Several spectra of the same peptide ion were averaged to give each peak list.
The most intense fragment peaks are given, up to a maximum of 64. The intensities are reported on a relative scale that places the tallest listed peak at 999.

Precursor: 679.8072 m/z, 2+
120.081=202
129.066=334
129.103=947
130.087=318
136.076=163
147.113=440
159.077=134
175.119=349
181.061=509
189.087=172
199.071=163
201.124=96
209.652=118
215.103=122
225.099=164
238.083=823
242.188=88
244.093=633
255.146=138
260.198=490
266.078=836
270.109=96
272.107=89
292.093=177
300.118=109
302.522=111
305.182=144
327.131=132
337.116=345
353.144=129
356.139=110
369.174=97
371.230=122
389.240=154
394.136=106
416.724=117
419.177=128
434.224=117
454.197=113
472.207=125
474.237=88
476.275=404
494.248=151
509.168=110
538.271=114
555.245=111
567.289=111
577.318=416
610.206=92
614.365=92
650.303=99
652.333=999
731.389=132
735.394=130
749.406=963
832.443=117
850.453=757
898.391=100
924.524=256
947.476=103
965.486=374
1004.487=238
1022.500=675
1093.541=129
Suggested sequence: GY[Nitro]AGDTATTSEIK (very high, 99%)
Elemental formula: C55H87N15O25
Explained intensity: 66%
Source protein: Osmotically-inducible protein Y (osmY, P0AFH8)
Order not shown by the fragments: G1-Y2, A7-T8
Explained peaks:
m/z 147.113: y1
m/z 260.198: y2
m/z 389.240: y3
m/z 476.275: y4
m/z 577.318: y5
m/z 749.406: y7
m/z 850.453: y8
m/z 965.486: y9
m/z 1022.500: y10
m/z 1093.541: y11
m/z 266.078: b2
m/z 337.116: b3
m/z 394.136: b4
m/z 509.168: b5
m/z 610.206: b6
m/z 129.103: y1-18
m/z 130.087: y1-17
m/z 242.188: y2-18
m/z 371.230: y3-18
m/z 731.389: y7-18
m/z 832.443: y8-18
m/z 416.724: y8-18^2
m/z 947.476: y9-18
m/z 474.237: y9-18^2
m/z 1004.487: y10-18
m/z 538.271: y11-18^2
m/z 238.083: a2
m/z 129.066: internal-AG
m/z 189.087: internal-TS
m/z 244.093: internal-AGD
m/z 419.177: internal-TTSE
m/z 136.076: immonium Y

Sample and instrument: The sample is from Escherichia coli. Fragmented using HCD.